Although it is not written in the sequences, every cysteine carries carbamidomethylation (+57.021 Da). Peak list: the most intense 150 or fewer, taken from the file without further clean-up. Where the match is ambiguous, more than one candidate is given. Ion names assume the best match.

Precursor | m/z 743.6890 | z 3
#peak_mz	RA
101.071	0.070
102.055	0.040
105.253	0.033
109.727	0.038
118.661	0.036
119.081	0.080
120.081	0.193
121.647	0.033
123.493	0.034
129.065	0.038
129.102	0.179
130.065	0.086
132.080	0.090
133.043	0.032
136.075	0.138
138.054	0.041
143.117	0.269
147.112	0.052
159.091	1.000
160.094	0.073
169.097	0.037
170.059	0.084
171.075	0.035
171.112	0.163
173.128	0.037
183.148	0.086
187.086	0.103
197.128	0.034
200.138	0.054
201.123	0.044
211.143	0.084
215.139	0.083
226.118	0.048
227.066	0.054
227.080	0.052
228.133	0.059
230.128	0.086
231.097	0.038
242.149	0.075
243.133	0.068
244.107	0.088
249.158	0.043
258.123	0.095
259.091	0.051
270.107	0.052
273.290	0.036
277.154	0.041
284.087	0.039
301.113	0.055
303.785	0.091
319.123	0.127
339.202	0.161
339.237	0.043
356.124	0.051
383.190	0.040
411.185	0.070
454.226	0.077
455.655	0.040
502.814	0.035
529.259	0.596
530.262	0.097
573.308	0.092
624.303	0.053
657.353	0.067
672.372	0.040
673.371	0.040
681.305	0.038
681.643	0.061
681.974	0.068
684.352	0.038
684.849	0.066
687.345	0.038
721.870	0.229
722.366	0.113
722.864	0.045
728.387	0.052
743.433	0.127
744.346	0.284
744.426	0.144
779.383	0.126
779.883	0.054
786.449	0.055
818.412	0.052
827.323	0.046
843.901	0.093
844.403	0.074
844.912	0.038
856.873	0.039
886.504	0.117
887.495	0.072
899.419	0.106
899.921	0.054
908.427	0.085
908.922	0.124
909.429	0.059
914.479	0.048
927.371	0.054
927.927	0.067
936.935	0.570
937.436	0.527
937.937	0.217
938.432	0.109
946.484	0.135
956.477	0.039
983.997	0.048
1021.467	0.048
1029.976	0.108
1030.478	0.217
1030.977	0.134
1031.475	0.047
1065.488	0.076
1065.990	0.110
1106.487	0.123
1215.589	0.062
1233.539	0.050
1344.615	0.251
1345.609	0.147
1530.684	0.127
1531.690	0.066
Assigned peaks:
immonium W 159.091
y5 529.259
y18^2+ 936.935
y18^2+ iso1 937.436
a2 143.117
y14^2+ 721.870
y18^2+ iso2 937.937
y19^2+ iso1 1030.478
immonium F 120.081
b2 171.112
internal PLQ 339.202
y9 946.484
y19^2+ iso2 1030.977
y3 319.123
y15^2+ 779.383
y17^2+ iso1 908.922
y14^2+ iso1 722.366
y20^2+ iso1 1065.990
y18^2+ iso3 938.432
y19^2+ 1029.976
b17^2+ 899.419
y5 iso1 530.262
internal AW 258.123
y16^2+ 843.901
internal WG 244.107
internal PL-CO 183.148
internal AW-CO 230.128
y17^2+ 908.427
internal PL 211.143
internal PLQD 454.226
y20^2+ 1065.488
internal LQ 242.149
y16^2+ iso1 844.403
immonium W iso1 160.094
immonium Q 101.071
y6 657.353
y18-H2O^2+ 927.927
y12 1215.589
y17^2+ iso2 909.429
y3-H2O 301.113
b17^2+ iso1 899.921
y15^2+ iso1 779.883
internal AK 200.138
internal PGD 270.107
y7 728.387
internal EE 259.091
y19-NH3^2+ 1021.467
y19^2+ iso3 1031.475
y14^2+ iso2 722.864
internal KPL 339.237
immonium E 102.055
y16^2+ iso2 844.912
internal EE-CO 231.097
Best hit: VAWGEEDARPGDAFAKPLQDG
How sure: 99%
Theoretical neutral mass: 2228.0498 Da
Mass error: -2.1 ppm
Bonds covered: 14 of 20
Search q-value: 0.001
Protein: Myophilin-like isoform X1 (LOC116302598, A0A6P8IMJ4)
Residues: 42-62
Measured neutral mass: 2228.045 Da
Peptide ends: one end was not made by the enzyme
Residues whose order the peaks leave open: A8-R9, P10-D12, A13-F14, Q19-G21

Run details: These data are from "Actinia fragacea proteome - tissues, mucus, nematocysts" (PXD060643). The sample comes from Actinia fragacea. Experimental condition: extract: SDT buffer protein extract, trypsin digest. Peptides were generated by digestion with trypsin. Precursors were fragmented using HCD; instrument: Q Exactive HF.